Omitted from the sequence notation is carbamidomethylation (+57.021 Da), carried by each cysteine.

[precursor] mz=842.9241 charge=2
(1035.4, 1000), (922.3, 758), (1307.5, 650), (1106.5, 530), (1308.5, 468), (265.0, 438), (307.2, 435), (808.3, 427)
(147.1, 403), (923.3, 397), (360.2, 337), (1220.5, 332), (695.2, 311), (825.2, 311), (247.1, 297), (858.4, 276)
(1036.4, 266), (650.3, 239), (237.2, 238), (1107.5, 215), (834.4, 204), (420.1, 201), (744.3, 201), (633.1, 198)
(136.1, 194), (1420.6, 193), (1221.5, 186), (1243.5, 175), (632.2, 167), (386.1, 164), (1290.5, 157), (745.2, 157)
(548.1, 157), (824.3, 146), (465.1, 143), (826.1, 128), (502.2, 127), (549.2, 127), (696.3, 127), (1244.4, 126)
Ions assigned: 147.1 -> y1; 237.2 -> a2; 247.1 -> b2-H2O; 265.0 -> b2; 307.2 -> y2; 360.2 -> b3-H2O; 420.1 -> y3; 465.1 -> b4; 548.1 -> y4; 632.2 -> b6-H2O; 633.1 -> b6-NH3; 650.3 -> b6; 695.2 -> y5; 696.3 -> y5 13C; 808.3 -> y6; 922.3 -> y7; 923.3 -> y7 13C; 1035.4 -> y8; 1036.4 -> y8 13C; 1106.5 -> y9; 1107.5 -> y9 13C; 1220.5 -> y10; 1221.5 -> y10 13C; 1290.5 -> y11-NH3; 1307.5 -> y11; 1308.5 -> y11 13C; 1420.6 -> y12
Likeliest peptide: YTISNALNLM[Oxidation]QICK
Assignment confidence: 0.99
Also possible: none found
PTMs: oxidation on M10; Calculated mass: 1683.8324 Da; Error: +0.7 ppm; Intensity explained: 80%; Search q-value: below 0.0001; Taxon: Mus musculus; Order not shown by the fragments: Y1-T2

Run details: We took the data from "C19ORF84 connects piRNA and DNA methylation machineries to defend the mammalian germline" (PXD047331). Species of origin: Mus musculus. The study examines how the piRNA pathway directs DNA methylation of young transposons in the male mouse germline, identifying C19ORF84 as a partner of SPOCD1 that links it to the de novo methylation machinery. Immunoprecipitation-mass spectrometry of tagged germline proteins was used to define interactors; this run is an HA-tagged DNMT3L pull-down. HA immunoprecipitation, on-bead/in-solution tryptic digestion, StageTip cleanup; 50 cm EASY-Spray C18, 190 min gradient on Ultimate 3000 coupled to Orbitrap Fusion Lumos, HCD with ion trap MS2. Enzyme used for proteolysis: trypsin. Recorded with HCD fragmentation (instrument: Orbitrap Fusion Lumos). Expect fragment mass errors of up to 0.5 m/z.